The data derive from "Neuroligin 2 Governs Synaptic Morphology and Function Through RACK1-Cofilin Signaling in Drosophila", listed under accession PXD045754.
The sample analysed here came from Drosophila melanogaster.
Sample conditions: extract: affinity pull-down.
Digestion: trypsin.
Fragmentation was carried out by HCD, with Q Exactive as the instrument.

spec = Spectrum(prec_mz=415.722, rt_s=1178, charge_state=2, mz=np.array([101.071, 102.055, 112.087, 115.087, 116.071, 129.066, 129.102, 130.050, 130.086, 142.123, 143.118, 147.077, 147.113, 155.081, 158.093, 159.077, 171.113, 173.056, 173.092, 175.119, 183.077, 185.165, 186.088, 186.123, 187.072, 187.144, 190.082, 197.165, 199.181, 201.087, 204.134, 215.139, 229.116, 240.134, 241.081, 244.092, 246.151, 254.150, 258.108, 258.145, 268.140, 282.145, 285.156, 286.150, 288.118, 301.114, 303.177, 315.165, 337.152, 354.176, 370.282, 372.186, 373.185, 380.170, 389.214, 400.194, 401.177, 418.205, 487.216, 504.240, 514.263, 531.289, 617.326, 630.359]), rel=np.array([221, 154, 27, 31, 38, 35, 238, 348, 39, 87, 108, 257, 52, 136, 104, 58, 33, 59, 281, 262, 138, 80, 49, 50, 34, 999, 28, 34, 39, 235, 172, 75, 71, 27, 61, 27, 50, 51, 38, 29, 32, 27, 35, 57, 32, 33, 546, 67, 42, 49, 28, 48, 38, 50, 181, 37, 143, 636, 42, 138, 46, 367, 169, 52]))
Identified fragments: 175.12 (y1); 303.18 (y3); 418.21 (y4); 531.29 (y5); 630.36 (y6); 201.09 (b2); 158.09 (y1-NH3); 286.15 (y3-NH3); 400.19 (y4-H2O); 401.18 (y4-NH3); 514.26 (y5-NH3); 183.08 (b2-H2O); 282.15 (b3-H2O); 102.06 (a1); 173.09 (a2); 244.09 (internal N[Deamidated]GA); 112.09 (immonium R-NH3)
Matches:
* EAVLN[Deamidated]GAR 99%
PTMs: deamidation on N5 | Calculated mass: 829.4294 Da | Share of listed intensity explained: 41% | Backbone bonds with an ion: 5 of 7 | From protein: Thioredoxin reductase 1, mitochondrial (Trxr1, P91938) | Neutral mass: 829.429 Da | Order taken from the database: E1-A2, G6-A7